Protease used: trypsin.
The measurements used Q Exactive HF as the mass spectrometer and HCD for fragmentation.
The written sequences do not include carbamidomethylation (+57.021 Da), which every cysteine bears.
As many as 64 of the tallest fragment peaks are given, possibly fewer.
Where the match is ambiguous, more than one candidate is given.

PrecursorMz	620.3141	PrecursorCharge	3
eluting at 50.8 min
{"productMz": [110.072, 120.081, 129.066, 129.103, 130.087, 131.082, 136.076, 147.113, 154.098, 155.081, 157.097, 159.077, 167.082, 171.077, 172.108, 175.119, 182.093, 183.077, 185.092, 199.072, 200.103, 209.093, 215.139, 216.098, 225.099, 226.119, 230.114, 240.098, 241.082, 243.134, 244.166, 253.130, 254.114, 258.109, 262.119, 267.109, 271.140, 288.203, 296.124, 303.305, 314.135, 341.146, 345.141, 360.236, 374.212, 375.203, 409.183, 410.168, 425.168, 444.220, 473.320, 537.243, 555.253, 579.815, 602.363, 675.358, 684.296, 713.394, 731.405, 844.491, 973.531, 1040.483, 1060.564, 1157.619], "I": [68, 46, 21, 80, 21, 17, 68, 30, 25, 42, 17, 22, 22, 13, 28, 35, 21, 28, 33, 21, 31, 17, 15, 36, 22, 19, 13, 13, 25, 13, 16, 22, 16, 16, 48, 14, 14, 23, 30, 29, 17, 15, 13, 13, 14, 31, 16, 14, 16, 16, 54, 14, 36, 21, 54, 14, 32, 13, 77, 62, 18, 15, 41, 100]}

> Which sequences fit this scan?
QAASSQEPSELEELRGK
Match confidence: confident, 99%

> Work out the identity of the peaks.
[(1157.619, "y10"), (129.103, "y1-18"), (731.405, "y6"), (844.491, "y7"), (602.363, "y5"), (473.320, "y4"), (1060.564, "y9"), (216.098, "internal-SQ"), (555.253, "b6-18"), (185.092, "internal-PS"), (684.296, "b7-18"), (200.103, "b2"), (147.113, "y1"), (296.124, "internal-EPS-18"), (183.077, "b2-17"), (172.108, "a2"), (167.082, "internal-PS-18"), (253.130, "b3-18"), (159.077, "internal-AS"), (130.087, "y1-17"), (182.093, "b2-18"), (973.531, "y8"), (157.097, "internal-PS-28"), (131.082, "internal-AS-28"), (314.135, "internal-EPS"), (254.114, "b3-17"), (258.109, "internal-QE"), (215.139, "internal-EL-28"), (341.146, "b4-17"), (271.140, "b3"), (713.394, "y6-18"), (243.134, "internal-EL"), (230.114, "internal-AAS"), (240.098, "internal-QE-18"), (360.236, "y3"), (345.141, "internal-SQE")]

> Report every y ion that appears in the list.
y1, y3, y4, y5, y6, y7, y8, y9 and y10.